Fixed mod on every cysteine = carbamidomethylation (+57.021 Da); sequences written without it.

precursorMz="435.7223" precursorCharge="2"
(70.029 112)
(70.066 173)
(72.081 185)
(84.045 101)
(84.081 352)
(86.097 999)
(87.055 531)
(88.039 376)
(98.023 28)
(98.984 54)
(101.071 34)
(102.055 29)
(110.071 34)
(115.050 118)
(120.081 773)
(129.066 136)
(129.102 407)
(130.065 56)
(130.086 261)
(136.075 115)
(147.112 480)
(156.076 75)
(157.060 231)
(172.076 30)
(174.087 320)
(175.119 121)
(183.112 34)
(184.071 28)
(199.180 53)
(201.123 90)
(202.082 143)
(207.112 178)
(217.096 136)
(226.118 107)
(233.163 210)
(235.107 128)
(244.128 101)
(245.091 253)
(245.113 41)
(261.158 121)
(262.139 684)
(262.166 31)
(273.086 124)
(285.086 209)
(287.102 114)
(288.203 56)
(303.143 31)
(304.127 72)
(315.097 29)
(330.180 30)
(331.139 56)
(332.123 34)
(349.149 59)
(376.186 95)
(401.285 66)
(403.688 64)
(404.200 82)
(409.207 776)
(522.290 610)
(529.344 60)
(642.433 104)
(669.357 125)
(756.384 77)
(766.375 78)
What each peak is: 84.081 = K-NH3 immonium | 86.097 = L/I immonium | 87.055 = a1+ | 88.039 = D immonium | 120.081 = F immonium | 129.102 = y1-H2O+ | 130.086 = y1-NH3+ | 147.112 = y1+ | 174.087 = a2+ | 184.071 = b2-H2O+ | 202.082 = b2+ | 207.112 = internal SF-CO | 217.096 = internal SF-H2O | 233.163 = internal FL-CO | 235.107 = internal SF | 244.128 = y2-H2O+ | 245.113 = y2-NH3+ | 261.158 = internal FL | 262.139 = y2+ | 331.139 = b3-H2O+ | 332.123 = b3-NH3+ | 349.149 = b3+ | 376.186 = internal LFD | 409.207 = y3+ | 522.290 = y4+ | 669.357 = y5+ | 756.384 = y6+
Call: NSFLFDK
Confidence: very high
Elemental formula: C41H59N9O12
Monoisotopic mass: 869.4283 Da
Mass error: +2.0 ppm
Share of listed intensity explained: 71%
Cleavages seen: 6 of 6
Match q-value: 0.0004
From protein: Flavin reductase like domain-containing protein (MEDL_34608, A0A8S3SWM5)
Residues: 372-378
Organism: Mytilus edulis

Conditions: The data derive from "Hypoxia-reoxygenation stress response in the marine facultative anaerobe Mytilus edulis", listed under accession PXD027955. Material from Mytilus edulis was analysed. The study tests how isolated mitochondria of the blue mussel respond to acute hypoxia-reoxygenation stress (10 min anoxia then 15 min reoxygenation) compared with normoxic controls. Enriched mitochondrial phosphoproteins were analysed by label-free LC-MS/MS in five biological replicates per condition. Sample details: material: digestive gland mitochondria; extract: phosphoprotein enrichment; treatment: normoxic control. Enzyme used for proteolysis: trypsin. Spectrometer: Q Exactive.